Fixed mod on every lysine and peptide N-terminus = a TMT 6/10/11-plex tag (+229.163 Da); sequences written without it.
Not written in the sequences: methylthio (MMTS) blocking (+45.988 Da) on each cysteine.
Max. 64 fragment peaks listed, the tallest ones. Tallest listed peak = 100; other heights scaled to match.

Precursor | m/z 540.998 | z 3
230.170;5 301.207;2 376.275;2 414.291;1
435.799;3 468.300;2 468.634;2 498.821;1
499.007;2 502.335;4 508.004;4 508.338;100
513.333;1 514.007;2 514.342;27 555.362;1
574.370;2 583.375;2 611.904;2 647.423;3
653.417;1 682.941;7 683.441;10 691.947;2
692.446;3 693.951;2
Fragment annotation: y1 = 376.275; y2 = 513.333; y3(2+) = 435.799; b1 = 301.207; b2 = 414.291; y5-H3PO4(2+) = 498.821; y6-H3PO4(2+) = 555.362; y7-H3PO4(2+) = 611.904; b5-H3PO4 = 653.417; b7-H3PO4(2+) = 574.370; precursor-H3PO4(3+) = 508.338; whole tag = 230.170
Putative IDs: {"ALLGS(+79.97)KHK": "very strong, 99%"}
Calculated monoisotopic mass: 1619.9733 Da | Intensity explained: 63% | Bonds covered: 5 of 7 | Precursor neutral mass: 1619.972 Da | Order taken from the database: L3-S5

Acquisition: Source organism: Mus musculus. Sample details: strain: C57BL/6J; material: quadriceps muscle; extract: TiO2 phosphopeptide enrichment (acetyl-lysine flow-through); sex: female; mixed groups: young, aged, aged + Corylin, pooled reference. Digested with trypsin. Note that the instrument was Orbitrap Fusion Lumos.